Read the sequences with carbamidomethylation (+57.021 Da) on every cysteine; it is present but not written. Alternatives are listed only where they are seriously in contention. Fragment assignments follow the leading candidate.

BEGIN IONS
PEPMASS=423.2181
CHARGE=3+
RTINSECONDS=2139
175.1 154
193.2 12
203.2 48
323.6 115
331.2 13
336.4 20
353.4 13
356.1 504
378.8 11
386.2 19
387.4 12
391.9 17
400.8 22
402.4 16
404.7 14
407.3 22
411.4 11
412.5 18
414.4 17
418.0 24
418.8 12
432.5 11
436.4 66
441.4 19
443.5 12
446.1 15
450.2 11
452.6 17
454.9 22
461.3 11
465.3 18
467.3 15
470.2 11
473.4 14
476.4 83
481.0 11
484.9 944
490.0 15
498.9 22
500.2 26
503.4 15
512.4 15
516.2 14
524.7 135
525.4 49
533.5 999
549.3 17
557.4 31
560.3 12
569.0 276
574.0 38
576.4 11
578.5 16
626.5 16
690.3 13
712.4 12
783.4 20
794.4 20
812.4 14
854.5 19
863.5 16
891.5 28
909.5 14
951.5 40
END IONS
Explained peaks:
mz,ion
175.1,y1
203.2,b2
323.6,y9+++
356.1,b7++ or y10+++
400.8,y7++
436.4,y8++
484.9,y9++
500.2,y4
524.7,y10-H2O++ or y10-NH3++
533.5,y10++
557.4,y5
569.0,y11++
951.5,y9-NH3
Peptide candidates:
1. MAPPASRGPPMR 99%
Mods: none
Monoisotopic mass: 1266.6325 Da
Precursor error: -0.0 ppm
Intensity explained: 79%
Bonds covered: 8 of 11
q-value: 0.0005
Source protein: Coiled-coil-helix-coiled-coil-helix domain-containing protein 2 (CHCHD2, A0A6J0UFZ7)
Location: 12-23
Species: Pogona vitticeps
Neutral mass: 1266.632 Da

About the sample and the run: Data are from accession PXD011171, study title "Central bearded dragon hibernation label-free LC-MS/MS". The sample was sourced from Pogona vitticeps. The protease here was trypsin. Source instrument: Orbitrap Fusion Lumos. Fragment masses are of low resolution, good to about 0.5 m/z.